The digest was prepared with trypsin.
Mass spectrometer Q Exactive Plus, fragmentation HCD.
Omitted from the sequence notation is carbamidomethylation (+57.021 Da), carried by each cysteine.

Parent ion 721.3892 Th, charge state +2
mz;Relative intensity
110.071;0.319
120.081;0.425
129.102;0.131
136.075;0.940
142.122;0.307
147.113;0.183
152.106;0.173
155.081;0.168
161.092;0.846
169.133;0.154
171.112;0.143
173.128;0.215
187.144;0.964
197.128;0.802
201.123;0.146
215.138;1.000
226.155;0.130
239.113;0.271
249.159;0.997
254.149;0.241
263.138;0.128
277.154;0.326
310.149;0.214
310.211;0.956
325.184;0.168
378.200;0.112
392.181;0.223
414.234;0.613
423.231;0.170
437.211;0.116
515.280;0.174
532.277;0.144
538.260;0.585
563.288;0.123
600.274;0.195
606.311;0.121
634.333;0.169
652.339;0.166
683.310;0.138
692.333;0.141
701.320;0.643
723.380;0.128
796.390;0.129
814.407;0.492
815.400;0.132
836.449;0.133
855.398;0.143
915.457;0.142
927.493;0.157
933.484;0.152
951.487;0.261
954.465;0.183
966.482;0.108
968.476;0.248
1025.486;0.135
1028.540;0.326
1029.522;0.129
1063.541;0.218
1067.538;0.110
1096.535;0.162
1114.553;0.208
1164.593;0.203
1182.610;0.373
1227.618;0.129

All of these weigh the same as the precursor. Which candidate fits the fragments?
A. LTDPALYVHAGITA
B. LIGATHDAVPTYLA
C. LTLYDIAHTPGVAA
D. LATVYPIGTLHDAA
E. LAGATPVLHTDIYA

C; LTLYDIAHTPGVAA. Matched b and y ions: 2 for A, 0 for B, 12 for C, 1 for D and 2 for E.

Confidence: very high
Assigned peaks: y2+ 161.09 | y5+ 414.23 | y6+ 515.28 | y7+ 652.34 | y8+ 723.38 | y10+ 951.49 | y11+ 1114.55 | b2+ 215.14 | b5+ 606.31 | b8+ 927.49 | b9+ 1028.54 | b11+ 1182.61 | y7-H2O+ 634.33 | y10-H2O+ 933.48 | y11-H2O+ 1096.54 | b2-H2O+ 197.13 | b3-H2O+ 310.21 | b11-H2O+ 1164.59 | a2+ 187.14 | internal PG 155.08 | internal VA 171.11 | internal HT 239.11 | internal LY-CO 249.16 | internal PGV 254.15 | internal LY 277.15 | internal AHT 310.15 | internal PGVA 325.18 | internal TLY 378.20 | internal LYD 392.18 | internal IAHT 423.23 | internal DIAH 437.21 | immonium H 110.07 | immonium Y 136.08